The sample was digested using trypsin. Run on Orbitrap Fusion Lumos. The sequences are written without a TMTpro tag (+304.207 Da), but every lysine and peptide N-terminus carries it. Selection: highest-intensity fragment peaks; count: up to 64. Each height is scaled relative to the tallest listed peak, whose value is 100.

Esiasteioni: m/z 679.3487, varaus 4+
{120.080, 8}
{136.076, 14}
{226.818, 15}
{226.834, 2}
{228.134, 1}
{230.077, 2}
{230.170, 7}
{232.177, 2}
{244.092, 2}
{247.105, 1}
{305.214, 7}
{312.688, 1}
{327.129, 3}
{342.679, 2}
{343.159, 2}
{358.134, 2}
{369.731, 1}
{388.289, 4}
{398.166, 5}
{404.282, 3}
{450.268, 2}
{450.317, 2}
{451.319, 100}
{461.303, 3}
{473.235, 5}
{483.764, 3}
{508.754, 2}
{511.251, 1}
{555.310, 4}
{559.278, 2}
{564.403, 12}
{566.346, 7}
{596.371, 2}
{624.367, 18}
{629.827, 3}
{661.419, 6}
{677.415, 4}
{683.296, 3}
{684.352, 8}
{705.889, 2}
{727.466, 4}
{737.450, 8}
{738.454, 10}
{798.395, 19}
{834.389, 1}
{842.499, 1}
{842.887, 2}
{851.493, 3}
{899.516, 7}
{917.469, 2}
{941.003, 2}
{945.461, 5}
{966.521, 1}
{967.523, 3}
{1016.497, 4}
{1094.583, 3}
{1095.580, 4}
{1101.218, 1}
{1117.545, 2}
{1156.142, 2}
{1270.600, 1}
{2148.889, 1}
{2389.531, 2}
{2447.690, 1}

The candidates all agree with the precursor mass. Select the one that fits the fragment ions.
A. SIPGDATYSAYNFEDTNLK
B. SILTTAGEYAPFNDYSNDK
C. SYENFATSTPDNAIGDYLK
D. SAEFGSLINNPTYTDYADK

Candidate C: SYENFATSTPDNAIGDYLK.

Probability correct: 0.99
Peak labels:
- 120.080: immonium F
- 136.076: immonium Y
- 230.077: internal DN
- 244.092: internal EN
- 305.214: whole tag
- 327.129: internal PDN
- 398.166: internal PDNA
- 451.319: y(1)
- 511.251: internal PDNAI
- 555.310: b(2)
- 564.403: y(2)
- 684.352: b(3)
- 727.466: y(3)
- 798.395: b(4)
- 842.499: y(4)
- 899.516: y(5)
- 917.469: a(5)
- 945.461: b(5)
- 1016.497: b(6)
- 1117.545: b(7)
Further peaks fit a co-eluting peptide: VGYINDQYVLNPTQDELK (4+, m/z 680.12): b(2) 461.303, b(3) 624.367, b(4) 737.450, b(5) 851.493, b(6) 966.521, b(7) 1094.583